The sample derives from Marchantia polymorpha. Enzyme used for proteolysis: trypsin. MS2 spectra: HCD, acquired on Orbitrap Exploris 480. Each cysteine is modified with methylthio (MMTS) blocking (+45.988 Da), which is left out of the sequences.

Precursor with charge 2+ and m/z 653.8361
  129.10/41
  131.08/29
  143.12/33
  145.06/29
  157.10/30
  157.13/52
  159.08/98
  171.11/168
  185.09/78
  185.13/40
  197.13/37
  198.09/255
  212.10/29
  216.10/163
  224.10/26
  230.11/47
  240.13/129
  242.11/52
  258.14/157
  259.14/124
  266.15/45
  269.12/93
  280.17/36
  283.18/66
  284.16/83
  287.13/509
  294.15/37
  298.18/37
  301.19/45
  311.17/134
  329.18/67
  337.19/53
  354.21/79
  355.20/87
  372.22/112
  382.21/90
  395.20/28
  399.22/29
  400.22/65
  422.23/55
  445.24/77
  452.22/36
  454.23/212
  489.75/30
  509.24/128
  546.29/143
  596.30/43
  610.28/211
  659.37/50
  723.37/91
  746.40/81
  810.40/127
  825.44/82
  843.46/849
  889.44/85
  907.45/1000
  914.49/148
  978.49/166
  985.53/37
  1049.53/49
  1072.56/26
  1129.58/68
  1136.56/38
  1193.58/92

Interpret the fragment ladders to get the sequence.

At charge 2+, a precursor m/z of 653.8361 gives a neutral mass of 1305.658 Da.

The y series goes from the C-terminus, and its starting value is water plus a proton (19.018):
y2 294.15: +275.13 = a gap, perhaps F + Q, or K + M(+15.99)
y3 395.20: +101.05 = T
y4 452.22: +57.02 = G
y5 509.24: +57.02 = G
y6 610.28: +101.04 = T
y7 723.37: +113.09 = L/I
y8 810.40: +87.03 = S
y9 907.45: +97.05 = P
y10 978.49: +71.04 = A
y11 1049.53: +71.04 = A
y12 1136.56: +87.03 = S
y13 1193.58: +57.02 = G
Subtracting the last y ion from MH+: 113.08 = L/I

For the b series, read from the N-terminus and start from a proton (1.007):
b2 171.11: +170.10 = a gap, perhaps A + V, or G + L/I
b3 258.14: +87.03 = S
b4 329.18: +71.04 = A
b5 400.22: +71.04 = A

Putting the steps together: LGSAAPSLTGGT[275.13 Da]. This is not a full sequence. Read L as L or I.

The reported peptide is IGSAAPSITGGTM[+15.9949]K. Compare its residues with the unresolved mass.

M[+15.9949]K weighs 275.130, for the gap of 275.13.
The whole peptide comes to 1305.660 Da, against 1305.658 measured.

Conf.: 99%
Matched peaks: 907.45 = y9; 843.46 = y9-64; 287.13 = internal GSAA; 198.09 = internal GSA-18; 454.23 = y9^2; 610.28 = y6; 171.11 = b2; 978.49 = y10; 216.10 = internal GSA; 258.14 = b3; 914.49 = y10-64; 546.29 = y6-64; 311.17 = b4-18; 240.13 = b3-18; 509.24 = y5; 810.40 = y8; 372.22 = a5; 159.08 = internal SA; 1193.58 = y13; 723.37 = y7; 382.21 = b5-18; 889.44 = y9-18; 746.40 = y8-64; 185.09 = internal PS; 445.24 = y5-64; 1129.58 = y13-64; 329.18 = b4; 400.22 = b5; 422.23 = y9-64^2; 659.37 = y7-64; 1049.53 = y11; 230.11 = internal SAA; 301.19 = a4; 129.10 = y1-18; 1136.56 = y12; 294.15 = y2; 298.18 = internal PSI; 985.53 = y11-64; 280.17 = internal PSI-18; 452.22 = y4; 143.12 = a2; 157.10 = internal PS-28; 489.75 = y10^2; 145.06 = internal GS; 131.08 = internal SA-28; 212.10 = internal SAA-18; 399.22 = internal PSIT; 395.20 = y3; 1072.56 = y12-64